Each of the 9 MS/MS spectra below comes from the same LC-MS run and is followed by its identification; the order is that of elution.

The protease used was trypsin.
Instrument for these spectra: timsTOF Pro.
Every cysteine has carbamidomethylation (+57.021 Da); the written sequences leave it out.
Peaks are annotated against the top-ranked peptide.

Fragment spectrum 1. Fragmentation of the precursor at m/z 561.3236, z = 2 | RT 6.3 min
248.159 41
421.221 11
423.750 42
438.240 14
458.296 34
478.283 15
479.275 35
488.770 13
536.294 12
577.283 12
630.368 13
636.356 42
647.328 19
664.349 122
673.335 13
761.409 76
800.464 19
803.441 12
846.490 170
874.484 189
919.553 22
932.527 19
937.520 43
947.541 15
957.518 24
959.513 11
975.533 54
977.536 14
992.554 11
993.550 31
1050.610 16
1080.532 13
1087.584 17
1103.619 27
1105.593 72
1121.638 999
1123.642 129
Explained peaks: 248.159 y2+ +TK, 458.296 y4+ +PI, 800.464 y7+ +RGE, 937.520 y8+ +H, 1050.610 y9+ +L, 478.283 b4+, 664.349 b6+ +GE, 761.409 b7+ +P, 874.484 b8+ +I, 975.533 b9+ +T, 647.328 b6-NH3+, 957.518 b9-H2O+, 636.356 a6+, 846.490 a8+, 947.541 a9+, 1121.638 prec+
Best candidate: ALHRGEPITK
Posterior probability: 99%
Monoisotopic mass: 1120.6353 Da | Precursor mass error: -2.4 ppm | Matched intensity: 78% | Stretches of unproven order: G5-E6

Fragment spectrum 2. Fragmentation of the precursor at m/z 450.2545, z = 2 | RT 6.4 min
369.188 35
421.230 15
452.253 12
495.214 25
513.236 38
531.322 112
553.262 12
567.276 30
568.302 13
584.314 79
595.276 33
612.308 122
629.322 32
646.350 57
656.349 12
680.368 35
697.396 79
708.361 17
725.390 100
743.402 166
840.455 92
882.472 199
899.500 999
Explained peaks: 531.322 y5+, 646.350 y6+ +D, 743.402 y7+ +P, 369.188 b3+ +RPD, 513.236 b5+ +GS, 612.308 b6+ +V, 725.390 b7+ +I, 629.322 y6-NH3+, 595.276 b6-NH3+, 708.361 b7-NH3+, 584.314 a6+, 697.396 a7+, 899.500 prec+
Best candidate: RPDGSVIR
Posterior probability: 99%
Monoisotopic mass: 898.4985 Da | Precursor mass error: -4.5 ppm | Matched intensity: 81% | Stretches of unproven order: G4-S5

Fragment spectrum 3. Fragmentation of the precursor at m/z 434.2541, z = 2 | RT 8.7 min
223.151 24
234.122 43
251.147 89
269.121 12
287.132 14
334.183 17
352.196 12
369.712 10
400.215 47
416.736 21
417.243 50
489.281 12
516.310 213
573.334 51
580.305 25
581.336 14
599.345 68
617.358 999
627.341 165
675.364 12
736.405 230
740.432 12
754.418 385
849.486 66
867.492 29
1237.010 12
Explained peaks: 417.243 y3+ +LER, 516.310 y4+ +V, 617.358 y5+ +T, 754.418 y6+ +H, 251.147 b2+ +LH, 352.196 b3+ +T, 287.132 y2-NH3+, 400.215 y3-NH3+, 599.345 y5-H2O+, 736.405 y6-H2O+, 334.183 b3-H2O+, 223.151 a2+
Best candidate: LHTVLER
Posterior probability: 99%
Monoisotopic mass: 866.4974 Da | Precursor mass error: -4.3 ppm | Matched intensity: 82% | Stretches of unproven order: L5-R7

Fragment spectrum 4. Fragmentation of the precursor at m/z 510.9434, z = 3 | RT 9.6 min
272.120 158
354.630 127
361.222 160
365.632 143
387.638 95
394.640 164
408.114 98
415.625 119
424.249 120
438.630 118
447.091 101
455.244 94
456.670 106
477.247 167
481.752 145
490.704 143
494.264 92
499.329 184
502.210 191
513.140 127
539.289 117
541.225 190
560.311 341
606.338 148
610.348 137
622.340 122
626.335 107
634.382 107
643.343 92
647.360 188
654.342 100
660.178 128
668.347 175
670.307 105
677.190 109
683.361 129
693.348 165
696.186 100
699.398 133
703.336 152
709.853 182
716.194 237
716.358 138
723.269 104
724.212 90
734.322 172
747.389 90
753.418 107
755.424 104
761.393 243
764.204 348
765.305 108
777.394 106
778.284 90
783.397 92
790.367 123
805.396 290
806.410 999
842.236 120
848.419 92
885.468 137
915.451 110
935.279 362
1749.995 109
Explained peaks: 361.222 y3+ +VSR, 560.311 y5+ +AQ, 647.360 y6+ +S, 761.393 y7+ +N, 699.398 b7+, 885.468 y9-H2O+, 610.348 b6-H2O+, 753.418 b8-NH3+, 477.247 b10-H2O++, 626.335 b13-H2O++
Best candidate: EIKGVTAANSAQVSR
Posterior probability: 90%
Monoisotopic mass: 1529.8162 Da | Precursor mass error: -5.1 ppm | Matched intensity: 17% | Stretches of unproven order: E1-A7, A11-Q12, V13-R15

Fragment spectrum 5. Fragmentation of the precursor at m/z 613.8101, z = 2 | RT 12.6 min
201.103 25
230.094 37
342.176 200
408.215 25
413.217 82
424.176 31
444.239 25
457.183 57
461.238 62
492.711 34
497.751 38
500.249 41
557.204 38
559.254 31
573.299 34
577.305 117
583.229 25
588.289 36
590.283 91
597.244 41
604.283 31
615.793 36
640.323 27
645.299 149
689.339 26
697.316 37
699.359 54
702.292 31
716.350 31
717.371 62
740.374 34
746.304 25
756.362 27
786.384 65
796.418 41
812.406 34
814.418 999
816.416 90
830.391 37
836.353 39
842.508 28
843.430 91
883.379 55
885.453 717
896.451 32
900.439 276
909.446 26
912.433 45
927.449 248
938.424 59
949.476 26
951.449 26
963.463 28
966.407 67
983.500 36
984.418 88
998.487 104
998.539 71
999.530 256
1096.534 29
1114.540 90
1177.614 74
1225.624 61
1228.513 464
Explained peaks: 717.371 y6+, 814.418 y7+ +P, 885.453 y8+ +A, 998.539 y9+ +I, 342.176 b3+ +NNI, 413.217 b4+ +A, 699.359 y6-H2O+, 796.418 y7-H2O+
Best candidate: NNIAPQSPVMR
Posterior probability: 85%
Monoisotopic mass: 1225.6237 Da | Precursor mass error: -14.7 ppm | Matched intensity: 37% | Stretches of unproven order: Q6-R11

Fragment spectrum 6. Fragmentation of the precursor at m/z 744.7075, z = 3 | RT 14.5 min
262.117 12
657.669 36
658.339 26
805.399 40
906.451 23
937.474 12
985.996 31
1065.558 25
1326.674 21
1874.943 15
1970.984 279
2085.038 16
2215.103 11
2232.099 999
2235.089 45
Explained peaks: 805.399 y7+, 906.451 y8+ +T, 937.474 y17++, 1970.984 y18+ +P, 985.996 y18++, 657.669 y18+++, 2085.038 y19+ +N, 262.117 b2+ +FN, 1326.674 b12+, 2232.099 prec+
Best candidate: FNPPKVEGKDDVTGEELTTR
Posterior probability: 90%
Monoisotopic mass: 2231.1070 Da | Precursor mass error: -2.8 ppm | Matched intensity: 92% | Stretches of unproven order: P4-V12, G14-R20

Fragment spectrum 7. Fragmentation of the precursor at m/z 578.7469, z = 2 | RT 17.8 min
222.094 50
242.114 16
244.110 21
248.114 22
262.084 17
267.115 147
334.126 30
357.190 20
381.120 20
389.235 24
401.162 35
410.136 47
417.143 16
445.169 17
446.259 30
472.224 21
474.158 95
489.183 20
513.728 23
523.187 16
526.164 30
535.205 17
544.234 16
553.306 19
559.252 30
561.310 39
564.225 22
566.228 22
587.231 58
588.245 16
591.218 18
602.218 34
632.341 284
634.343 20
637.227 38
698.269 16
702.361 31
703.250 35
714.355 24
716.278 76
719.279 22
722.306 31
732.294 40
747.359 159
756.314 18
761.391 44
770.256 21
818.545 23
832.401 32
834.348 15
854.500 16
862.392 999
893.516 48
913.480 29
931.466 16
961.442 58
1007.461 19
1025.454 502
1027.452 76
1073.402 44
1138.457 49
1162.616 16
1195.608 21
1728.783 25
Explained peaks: 389.235 y3+ +LEK, 446.259 y4+ +G, 632.341 y5+ +W, 747.359 y6+ +D, 862.392 y7+ +D, 1025.454 y8+ +Y, 410.136 b3+ +MYD, 267.115 a2+, 357.190 int(WGL), 474.158 int(DDWG)
Best candidate: MYDDWGLEK
Posterior probability: 99%
Monoisotopic mass: 1155.4907 Da | Precursor mass error: -9.9 ppm | Matched intensity: 60% | Stretches of unproven order: L7-K9

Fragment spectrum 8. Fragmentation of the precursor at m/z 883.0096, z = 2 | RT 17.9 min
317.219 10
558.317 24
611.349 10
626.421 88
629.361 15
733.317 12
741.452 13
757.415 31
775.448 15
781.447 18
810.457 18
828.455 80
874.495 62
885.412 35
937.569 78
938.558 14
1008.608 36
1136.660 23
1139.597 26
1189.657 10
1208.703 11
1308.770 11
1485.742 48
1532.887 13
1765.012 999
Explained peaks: 317.219 y3+ +LGK, 626.421 y6+ +PIV, 741.452 y7+ +D, 937.569 y9+ +PV, 1008.608 y10+ +A, 1136.660 y11+ +Q, 1308.770 y13+ +TA, 775.448 y15++ +QL, 558.317 b5+, 629.361 b6+ +A, 757.415 b7+ +Q, 828.455 b8+ +A, 1139.597 b11+ +PVD, 781.447 b15++, 1532.887 y15-NH3+, 611.349 b6-H2O+, 810.457 b8-H2O+, 874.495 prec-NH3++, 1765.012 prec+
Best candidate: SKQLTAQAPVDPIVLGK
Posterior probability: 99%
Monoisotopic mass: 1764.0145 Da | Precursor mass error: -5.6 ppm | Matched intensity: 92% | Stretches of unproven order: S1-K2, Q3-L4, P9-V10, P12-V14, G16-K17

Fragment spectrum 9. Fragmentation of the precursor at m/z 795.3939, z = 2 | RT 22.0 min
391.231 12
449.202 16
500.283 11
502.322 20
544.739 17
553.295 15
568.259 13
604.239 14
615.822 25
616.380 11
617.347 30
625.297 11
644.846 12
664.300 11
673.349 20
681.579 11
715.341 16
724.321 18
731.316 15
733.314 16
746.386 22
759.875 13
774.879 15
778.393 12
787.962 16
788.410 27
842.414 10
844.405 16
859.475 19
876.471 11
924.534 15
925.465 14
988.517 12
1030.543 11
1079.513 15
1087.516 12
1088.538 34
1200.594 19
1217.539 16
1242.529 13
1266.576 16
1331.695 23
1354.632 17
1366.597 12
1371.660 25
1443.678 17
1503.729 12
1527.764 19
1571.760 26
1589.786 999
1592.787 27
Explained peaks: 502.322 y4+, 617.347 y5+ +D, 746.386 y6+ +E, 859.475 y7+ +L, 988.517 y8+ +E, 615.822 y10++ +KN, 1331.695 y11+ +T, 731.316 b6+, 844.405 b7+ +L, 544.739 b9++ +ED, 1443.678 b12+ +LLE, 1589.786 prec+
Best candidate: (ac)-SETKNELEDLLEK
Posterior probability: 90%
Monoisotopic mass: 1588.7832 Da | Precursor mass error: -6.3 ppm | Matched intensity: 66% | Stretches of unproven order: S1-E2, K4-N5, L10-E12